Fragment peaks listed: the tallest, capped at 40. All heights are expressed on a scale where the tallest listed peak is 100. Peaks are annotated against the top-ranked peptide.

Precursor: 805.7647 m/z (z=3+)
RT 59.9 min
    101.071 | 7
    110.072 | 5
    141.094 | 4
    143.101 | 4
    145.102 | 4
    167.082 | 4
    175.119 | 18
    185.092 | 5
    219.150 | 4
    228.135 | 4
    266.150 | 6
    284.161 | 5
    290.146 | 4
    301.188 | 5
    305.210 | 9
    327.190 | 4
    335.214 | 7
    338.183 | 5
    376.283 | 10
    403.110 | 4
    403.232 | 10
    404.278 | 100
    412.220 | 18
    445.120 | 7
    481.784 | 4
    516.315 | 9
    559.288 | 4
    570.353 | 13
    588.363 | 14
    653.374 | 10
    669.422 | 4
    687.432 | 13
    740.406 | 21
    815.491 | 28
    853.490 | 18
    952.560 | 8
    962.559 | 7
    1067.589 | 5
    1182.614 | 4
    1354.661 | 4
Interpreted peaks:
m/z 175.12: y1
m/z 290.15: y2
m/z 403.23: y3
m/z 516.32: y4
m/z 653.37: y5
m/z 327.19: y5 2+
m/z 740.41: y6
m/z 853.49: y7
m/z 952.56: y8
m/z 1067.59: y9
m/z 1182.61: y10
m/z 1354.66: y12
m/z 404.28: b1
m/z 588.36: b3
m/z 687.43: b4
m/z 815.49: b5
m/z 962.56: b6
m/z 570.35: b3-H2O
m/z 669.42: b4-H2O
m/z 376.28: a1
m/z 167.08: PS-H2O internal
m/z 185.09: PS internal
m/z 228.14: VQ internal
m/z 266.15: PSV-H2O internal
m/z 284.16: PSV internal
m/z 338.18: LSH internal
m/z 403.11: GDDD internal
m/z 412.22: PSVQ internal
m/z 559.29: PSVQF internal
m/z 101.07: immonium Q
m/z 110.07: immonium H
m/z 305.21: intact tag
Sequences that fit:
1. [iTRAQ8plex]-VPSVQFVGDDDVLSHILDR - 99%
Formula: C100[13C]7H171N28[15N]O34
Calculated mass: 2414.2748 Da
Error: -1.1 ppm
Intensity explained: 90%
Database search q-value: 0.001
Protein match: Origin recognition complex subunit 2 (Orc2, Q75PQ8)
Neutral mass: 2414.272 Da

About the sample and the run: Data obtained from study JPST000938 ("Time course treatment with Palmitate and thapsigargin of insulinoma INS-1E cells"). The specimen is from Rattus rattus. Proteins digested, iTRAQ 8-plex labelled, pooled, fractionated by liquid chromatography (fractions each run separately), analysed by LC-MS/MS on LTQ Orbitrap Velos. Conditions of this sample: material: INS-1E insulinoma cells; strain: INS-1E. The sample was digested using trypsin. Mass spectrometer: LTQ Orbitrap Velos. Fragmentation method: HCD.